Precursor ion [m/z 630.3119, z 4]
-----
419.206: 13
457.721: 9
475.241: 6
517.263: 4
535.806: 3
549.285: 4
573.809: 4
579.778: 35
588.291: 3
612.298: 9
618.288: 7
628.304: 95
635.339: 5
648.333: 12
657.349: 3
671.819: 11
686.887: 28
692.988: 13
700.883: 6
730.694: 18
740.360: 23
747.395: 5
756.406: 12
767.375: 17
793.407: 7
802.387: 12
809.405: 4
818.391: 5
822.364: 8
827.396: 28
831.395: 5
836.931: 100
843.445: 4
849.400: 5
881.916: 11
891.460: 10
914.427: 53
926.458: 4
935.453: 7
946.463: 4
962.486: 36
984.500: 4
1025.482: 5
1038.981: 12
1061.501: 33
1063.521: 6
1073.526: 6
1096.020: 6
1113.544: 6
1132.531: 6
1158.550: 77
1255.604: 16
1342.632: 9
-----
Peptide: LSQLANEKYESPPFSSGAHNWR - 99%
Modified residues: none | Chemical formula: C112H164N32O35 | Error: +5.9 ppm | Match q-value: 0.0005 | Protein match: MATH domain-containing protein (At1g65150, A0A178WJD9) | Order taken from the database: S2-Q3, A5-E7, K8-E10, G17-A18, N20-R22
What each peak is:
- 419.206: y11+++
- 457.721: y8++
- 475.241: y3
- 579.778: y10++
- 588.291: y15+++
- 612.298: y4
- 628.304: y11++
- 671.819: y12++
- 692.988: y18+++
- 730.694: y19+++
- 740.360: y6
- 802.387: y21+++
- 827.396: y7
- 881.916: y15++
- 914.427: y8
- 1038.981: y18++
- 1061.501: y9
- 1158.550: y10
- 1255.604: y11
- 1342.632: y12

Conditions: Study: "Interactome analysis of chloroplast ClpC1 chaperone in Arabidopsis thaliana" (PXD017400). This one is from Arabidopsis thaliana. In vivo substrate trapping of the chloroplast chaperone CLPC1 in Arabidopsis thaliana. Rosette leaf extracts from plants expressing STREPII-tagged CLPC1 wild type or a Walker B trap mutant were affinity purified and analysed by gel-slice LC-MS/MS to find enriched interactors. Sample details: material: rosette leaf, StrepTactin affinity eluate. Proteins were digested with trypsin. The instrument in this experiment was Q Exactive.